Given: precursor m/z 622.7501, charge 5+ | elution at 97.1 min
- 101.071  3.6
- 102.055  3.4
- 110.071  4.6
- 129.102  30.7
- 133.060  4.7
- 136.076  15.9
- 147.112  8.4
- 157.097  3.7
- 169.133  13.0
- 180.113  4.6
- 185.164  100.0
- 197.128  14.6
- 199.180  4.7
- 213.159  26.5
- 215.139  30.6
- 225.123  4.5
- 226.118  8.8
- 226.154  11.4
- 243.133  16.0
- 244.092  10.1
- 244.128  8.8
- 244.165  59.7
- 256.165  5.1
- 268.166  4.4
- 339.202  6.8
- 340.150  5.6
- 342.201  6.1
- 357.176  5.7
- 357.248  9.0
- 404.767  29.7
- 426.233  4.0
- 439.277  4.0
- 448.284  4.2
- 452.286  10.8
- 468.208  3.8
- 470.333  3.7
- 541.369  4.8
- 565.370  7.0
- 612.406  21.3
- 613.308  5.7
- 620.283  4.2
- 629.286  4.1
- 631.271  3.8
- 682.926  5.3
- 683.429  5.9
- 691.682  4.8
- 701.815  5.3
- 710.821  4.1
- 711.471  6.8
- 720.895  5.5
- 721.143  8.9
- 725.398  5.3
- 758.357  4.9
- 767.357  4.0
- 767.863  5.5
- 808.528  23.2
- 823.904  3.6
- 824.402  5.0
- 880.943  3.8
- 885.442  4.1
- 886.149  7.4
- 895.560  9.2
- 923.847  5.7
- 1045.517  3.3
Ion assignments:
147.112: y1
244.165: y2
357.248: y3
470.333: y4
541.369: y5
612.406: y6
711.471: y7
808.528: y8
404.767: y8 2+
895.560: y9
448.284: y9 2+
682.926: y13 2+
213.159: b2
342.201: b3
129.102: y1-H2O
226.154: y2-H2O
439.277: y9-H2O 2+
185.164: a2
169.133: int PV-CO
197.128: int PV
215.139: int IE-CO
225.123: int IE-H2O
243.133: int IE
244.092: int DQ
244.128: int DK
256.165: int AAI
268.166: int PVA
339.202: int PVAA
357.176: int LDQ
452.286: int PVAAI
565.370: int PVAAIL
101.071: Q immonium
102.055: E immonium
110.071: H immonium
136.076: Y immonium
683.429: y13 2+ iso1
Shortlist:
#1 VIELDQYLDKDHYILIDKSPVAAILPK [90%]
Modifications: none | Formula: C145H233N33O42 | Precursor error: +1.0 ppm | Intensity explained: 79% | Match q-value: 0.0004 | Precursor neutral mass: 3108.714 Da

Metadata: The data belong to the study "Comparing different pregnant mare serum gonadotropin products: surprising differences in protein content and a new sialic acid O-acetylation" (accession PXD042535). Species of origin: Equus caballus. The sample: material: pregnant mare serum gonadotropin product; product: company D. The proteins had been digested by trypsin. What were the spectra measured on? Q Exactive.